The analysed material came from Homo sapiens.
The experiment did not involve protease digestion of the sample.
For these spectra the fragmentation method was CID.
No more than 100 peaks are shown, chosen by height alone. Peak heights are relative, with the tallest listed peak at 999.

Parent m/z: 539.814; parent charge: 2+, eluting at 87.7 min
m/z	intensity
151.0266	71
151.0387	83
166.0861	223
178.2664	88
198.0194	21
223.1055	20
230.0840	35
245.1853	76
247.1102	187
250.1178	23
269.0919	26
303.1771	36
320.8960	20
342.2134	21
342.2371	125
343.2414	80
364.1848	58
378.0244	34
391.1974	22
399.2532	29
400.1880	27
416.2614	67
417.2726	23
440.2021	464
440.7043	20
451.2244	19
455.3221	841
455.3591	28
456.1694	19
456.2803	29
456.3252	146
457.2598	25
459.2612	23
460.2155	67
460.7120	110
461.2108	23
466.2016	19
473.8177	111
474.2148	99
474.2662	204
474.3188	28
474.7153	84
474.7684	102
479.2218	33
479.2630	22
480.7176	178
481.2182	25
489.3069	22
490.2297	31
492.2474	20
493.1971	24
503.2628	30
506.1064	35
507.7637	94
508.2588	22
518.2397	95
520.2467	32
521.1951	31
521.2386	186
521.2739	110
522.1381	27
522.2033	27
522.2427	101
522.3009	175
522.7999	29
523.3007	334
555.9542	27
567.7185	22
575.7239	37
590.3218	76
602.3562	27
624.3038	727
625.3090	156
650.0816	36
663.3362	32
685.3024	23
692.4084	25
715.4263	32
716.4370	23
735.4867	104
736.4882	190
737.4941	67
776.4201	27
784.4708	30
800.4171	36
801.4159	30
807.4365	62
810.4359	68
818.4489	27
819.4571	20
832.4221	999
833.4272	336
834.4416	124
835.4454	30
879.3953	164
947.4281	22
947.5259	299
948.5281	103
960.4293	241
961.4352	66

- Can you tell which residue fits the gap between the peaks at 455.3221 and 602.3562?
  Gap 147.0341: methionine (M) with oxidation, residue mass 147.0354.

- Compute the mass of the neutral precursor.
  Evaluating 2 × (m/z − 1.00728) gives 1077.613 Da.

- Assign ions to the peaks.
  245.1853  y2
364.1848  b3
455.3221  y4
459.2612  b4-H2O
602.3562  y5
624.3038  b5
625.3090  b5 13C
834.4416  b7
835.4454  b7 13C
947.5259  b8
948.5281  b8 13C

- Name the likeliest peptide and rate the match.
  IYSLM[+15.9949]PLLL [confident]

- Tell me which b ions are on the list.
  b3, b5, b7 and b8.

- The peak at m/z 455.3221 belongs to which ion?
  The peak at m/z 455.3221 is y4: the last 4 residues (PLLL), charge 1+.

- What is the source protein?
  CDK2-associated and cullin domain-containing protein 1 (CACUL1, Q86Y37), residues 261 to 269.